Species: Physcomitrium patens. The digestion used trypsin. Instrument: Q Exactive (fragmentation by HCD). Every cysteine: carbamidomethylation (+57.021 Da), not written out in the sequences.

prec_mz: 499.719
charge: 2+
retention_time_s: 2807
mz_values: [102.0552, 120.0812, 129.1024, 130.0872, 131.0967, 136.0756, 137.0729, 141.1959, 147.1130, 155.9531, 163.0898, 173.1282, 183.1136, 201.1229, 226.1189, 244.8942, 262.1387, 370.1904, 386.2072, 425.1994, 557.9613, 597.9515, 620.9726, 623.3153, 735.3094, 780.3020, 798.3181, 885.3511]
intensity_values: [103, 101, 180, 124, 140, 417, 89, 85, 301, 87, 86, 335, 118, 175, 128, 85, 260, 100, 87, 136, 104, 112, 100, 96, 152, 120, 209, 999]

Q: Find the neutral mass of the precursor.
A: Evaluating 2 × (m/z − 1.00728) gives 997.423 Da.

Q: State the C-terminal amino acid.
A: Lysine, K.

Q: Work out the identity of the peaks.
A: {"y1": 147.1130, "y2": 262.1387, "y3": 425.1994, "y6": 798.3181, "y7": 885.3511, "b2": 201.1229, "y1-18": 129.1024, "y1-17": 130.0872, "y6-18": 780.3020, "b2-18": 183.1136, "a2": 173.1282, "imm E": 102.0552, "imm Y": 136.0756}

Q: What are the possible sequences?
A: ISEEDYDK
Probability correct: 0.99

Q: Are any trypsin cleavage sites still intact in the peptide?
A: None present.

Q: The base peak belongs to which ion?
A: That peak, m/z 885.3511, is y7: the last 7 residues (SEEDYDK), charge 1+.

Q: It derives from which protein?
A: 5-methyltetrahydropteroyltriglutamate--homocysteine S-methyltransferase (LOC112274142, A9RT52), residues 457 to 464; number of other genes with the same peptide: 3.